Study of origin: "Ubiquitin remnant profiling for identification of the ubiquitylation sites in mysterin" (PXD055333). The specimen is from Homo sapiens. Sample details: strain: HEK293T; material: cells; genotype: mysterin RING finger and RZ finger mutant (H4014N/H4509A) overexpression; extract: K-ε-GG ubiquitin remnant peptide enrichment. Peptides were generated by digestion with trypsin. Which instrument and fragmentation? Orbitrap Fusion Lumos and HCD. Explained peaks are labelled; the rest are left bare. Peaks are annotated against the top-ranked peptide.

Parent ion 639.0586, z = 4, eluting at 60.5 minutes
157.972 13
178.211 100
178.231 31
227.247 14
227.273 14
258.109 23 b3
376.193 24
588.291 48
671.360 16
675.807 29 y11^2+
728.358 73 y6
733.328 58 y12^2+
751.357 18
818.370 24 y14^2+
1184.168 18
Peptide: AGEIK[GG]GFTGIDSDYEKPETPER
Confidence in the match: low